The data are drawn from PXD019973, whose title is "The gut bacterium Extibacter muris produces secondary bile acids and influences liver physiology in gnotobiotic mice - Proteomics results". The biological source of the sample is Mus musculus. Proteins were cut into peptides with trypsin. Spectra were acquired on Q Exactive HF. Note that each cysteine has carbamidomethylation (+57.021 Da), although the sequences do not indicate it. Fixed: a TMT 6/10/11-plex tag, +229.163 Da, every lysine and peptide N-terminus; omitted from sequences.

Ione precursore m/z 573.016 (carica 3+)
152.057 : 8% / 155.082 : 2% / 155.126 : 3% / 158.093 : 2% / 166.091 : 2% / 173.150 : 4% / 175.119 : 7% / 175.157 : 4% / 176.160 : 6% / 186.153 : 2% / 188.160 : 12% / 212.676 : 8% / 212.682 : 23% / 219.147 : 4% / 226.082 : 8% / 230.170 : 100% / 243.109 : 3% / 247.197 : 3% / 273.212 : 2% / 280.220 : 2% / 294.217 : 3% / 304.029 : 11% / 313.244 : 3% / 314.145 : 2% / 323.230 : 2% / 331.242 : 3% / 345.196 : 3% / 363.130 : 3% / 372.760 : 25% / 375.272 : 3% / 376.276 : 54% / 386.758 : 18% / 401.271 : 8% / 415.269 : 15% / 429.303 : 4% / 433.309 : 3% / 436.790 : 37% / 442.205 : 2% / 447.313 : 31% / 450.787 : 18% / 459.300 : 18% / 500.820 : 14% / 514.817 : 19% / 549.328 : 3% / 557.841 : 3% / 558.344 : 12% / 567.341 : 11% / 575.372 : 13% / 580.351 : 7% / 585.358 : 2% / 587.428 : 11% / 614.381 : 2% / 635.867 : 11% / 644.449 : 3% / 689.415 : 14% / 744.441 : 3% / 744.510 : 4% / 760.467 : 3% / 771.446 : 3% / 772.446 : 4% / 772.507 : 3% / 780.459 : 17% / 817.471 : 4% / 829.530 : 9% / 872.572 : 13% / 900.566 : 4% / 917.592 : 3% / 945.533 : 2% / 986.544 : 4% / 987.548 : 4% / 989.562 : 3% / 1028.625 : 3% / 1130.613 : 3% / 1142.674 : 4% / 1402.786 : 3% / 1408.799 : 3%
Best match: KGQGAQNQAK (confident, 99%)
Formula: C65[13C]12H132N19[15N]3O21
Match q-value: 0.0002
Source protein: Ribosome-binding protein 1 (Rrbp1, Q99PL5)
Position in protein: 200-209
Measured neutral mass: 1716.026 Da
Residues whose order the peaks leave open: none
Interpreted peaks: 376.28: y1 | 447.31: y2 | 575.37: y3 | 689.42: y4 | 817.47: y5 | 945.53: y7 | 1130.61: y9 | 587.43: b1 | 294.22: b1^2+ | 644.45: b2 | 772.51: b3 | 386.76: b3^2+ | 829.53: b4 | 415.27: b4^2+ | 900.57: b5 | 450.79: b5^2+ | 1028.63: b6 | 514.82: b6^2+ | 1142.67: b7 | 635.87: b8^2+ | 429.30: y2-H2O | 558.34: y3-NH3 | 744.51: a3 | 872.57: a5 | 567.34: prec-NH3^3+ | 243.11: int. GQG | 314.15: int. AQN | 442.21: int. AQNQ | 230.17: intact tag